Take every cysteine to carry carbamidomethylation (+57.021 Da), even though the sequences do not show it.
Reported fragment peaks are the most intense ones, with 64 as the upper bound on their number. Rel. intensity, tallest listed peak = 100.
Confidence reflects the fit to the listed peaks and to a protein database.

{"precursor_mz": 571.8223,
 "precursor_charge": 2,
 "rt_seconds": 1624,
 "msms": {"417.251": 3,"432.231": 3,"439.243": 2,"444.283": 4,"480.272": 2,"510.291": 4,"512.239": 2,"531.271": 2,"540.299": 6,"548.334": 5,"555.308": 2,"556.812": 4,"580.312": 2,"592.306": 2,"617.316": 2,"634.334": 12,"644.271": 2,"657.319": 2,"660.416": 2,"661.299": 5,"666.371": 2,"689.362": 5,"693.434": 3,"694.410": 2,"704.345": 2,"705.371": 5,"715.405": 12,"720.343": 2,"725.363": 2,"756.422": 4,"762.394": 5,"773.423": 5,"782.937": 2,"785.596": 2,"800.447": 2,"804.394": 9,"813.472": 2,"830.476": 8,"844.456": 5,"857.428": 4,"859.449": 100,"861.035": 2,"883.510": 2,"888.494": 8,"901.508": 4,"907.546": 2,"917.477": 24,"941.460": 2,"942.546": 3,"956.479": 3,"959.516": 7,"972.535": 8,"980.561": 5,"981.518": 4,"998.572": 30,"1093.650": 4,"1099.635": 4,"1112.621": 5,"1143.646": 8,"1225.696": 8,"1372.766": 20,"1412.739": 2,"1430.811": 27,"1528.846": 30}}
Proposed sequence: GIIPGAPQSFR
Certainty: secure, 99%
Formula: C52H83N15O14
Theoretical neutral mass: 1141.6244 Da
Observed mass: 1141.630 Da
Peaks accounted for: 634.33: y5, 705.37: y6, 762.39: y7, 859.45: y8, 972.54: y9
Another precursor seems to contribute: LAVGFLNPANSGKPSIK, charge 3, m/z 571.66; its peaks: 444.28: y4, 830.48: y8, 883.51: b9, 998.57: y10, 1225.70: y12, 1372.77: y13

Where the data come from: This sample is of Phytophthora nicotianae origin. Conditions of this sample: material: zoospore flagella membrane fraction; time: zoospore stage; medium: V8 liquid medium, then 2% water agar for 7 days, zoospores released in water; extract: membrane-enriched (Mem-PER), SDS-PAGE gel band in-gel tryptic digest. The sample was digested using trypsin. The instrument used was timsTOF Pro.